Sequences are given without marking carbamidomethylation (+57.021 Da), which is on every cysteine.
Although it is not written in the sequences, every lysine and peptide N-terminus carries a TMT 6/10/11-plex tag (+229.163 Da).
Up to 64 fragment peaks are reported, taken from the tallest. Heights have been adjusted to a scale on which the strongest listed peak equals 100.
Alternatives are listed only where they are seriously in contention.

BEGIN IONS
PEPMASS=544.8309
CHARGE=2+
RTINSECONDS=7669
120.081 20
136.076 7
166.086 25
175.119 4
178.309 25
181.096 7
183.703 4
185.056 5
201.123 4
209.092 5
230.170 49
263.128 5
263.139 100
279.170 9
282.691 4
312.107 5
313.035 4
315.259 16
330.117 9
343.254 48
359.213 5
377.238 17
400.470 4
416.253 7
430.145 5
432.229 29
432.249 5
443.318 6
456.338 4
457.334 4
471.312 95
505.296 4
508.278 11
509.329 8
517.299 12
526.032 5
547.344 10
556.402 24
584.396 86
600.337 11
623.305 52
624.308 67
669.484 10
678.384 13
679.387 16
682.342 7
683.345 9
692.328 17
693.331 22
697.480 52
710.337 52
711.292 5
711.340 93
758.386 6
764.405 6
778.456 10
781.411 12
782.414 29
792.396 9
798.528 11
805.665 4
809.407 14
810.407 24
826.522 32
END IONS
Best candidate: LQLLEPF (firm, 98%)
PTMs: only the fixed ones
Monoisotopic mass: 1087.6480 Da
Bonds covered: 6 of 6
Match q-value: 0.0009
Taxon: Mus musculus
Neutral mass: 1087.647 Da
Specificity: one end was not made by the enzyme
Order taken from the database: none
Assigned peaks:
immonium F 120.081
y1 166.086
whole tag 230.170
y2 263.139
a1 315.259
b1 343.254
a2 443.318
b2 471.312
a3 556.402
b3 584.396
y5-H2O 600.337
a4 669.484
b4 697.480
a5 798.528
b5 826.522

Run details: The sample was obtained from Mus musculus. Experimental condition: material: jejunal tissue. The proteins underwent trypsin digestion. Note that the data were acquired on Orbitrap Fusion Lumos with HCD fragmentation.